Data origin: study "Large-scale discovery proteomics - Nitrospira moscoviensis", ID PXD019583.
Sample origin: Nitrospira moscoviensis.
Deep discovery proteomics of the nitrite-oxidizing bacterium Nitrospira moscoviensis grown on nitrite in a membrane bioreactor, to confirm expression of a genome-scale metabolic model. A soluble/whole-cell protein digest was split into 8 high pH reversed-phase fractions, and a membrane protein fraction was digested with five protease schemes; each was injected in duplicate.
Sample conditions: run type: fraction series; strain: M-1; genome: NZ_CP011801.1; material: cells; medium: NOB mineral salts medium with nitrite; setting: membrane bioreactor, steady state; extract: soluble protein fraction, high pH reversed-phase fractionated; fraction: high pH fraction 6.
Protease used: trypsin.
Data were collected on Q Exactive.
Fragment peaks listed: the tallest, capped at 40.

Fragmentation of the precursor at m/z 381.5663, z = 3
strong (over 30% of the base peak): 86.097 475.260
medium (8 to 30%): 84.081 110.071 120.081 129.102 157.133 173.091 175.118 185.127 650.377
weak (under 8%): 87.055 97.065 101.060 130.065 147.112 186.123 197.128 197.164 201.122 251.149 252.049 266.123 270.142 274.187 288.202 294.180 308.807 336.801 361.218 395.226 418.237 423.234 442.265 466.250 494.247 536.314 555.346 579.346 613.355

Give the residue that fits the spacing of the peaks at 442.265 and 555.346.
That is a gap of 113.081, so it matches leucine or isoleucine (L/I) (residue mass 113.084).

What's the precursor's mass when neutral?
(m/z − 1.00728) × 3 = 1141.677 Da.

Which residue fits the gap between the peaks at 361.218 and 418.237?
The gap comes to 57.019. The residue that fits is glycine (G), residue mass 57.021.

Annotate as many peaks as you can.
175.12 → y1 +R
274.19 → y2 +V
361.22 → y3 +S
418.24 → y4 +G
475.26 → y5 +G
442.27 → b4
555.35 → b5 +L
157.13 → int. LA-CO
185.13 → int. LA
84.08 → imm. K-NH3
86.10 → imm. L/I

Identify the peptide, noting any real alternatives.
KLAELLGGSVR (confidence 99%)

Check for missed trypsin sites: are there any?
It contains 1, located after K1.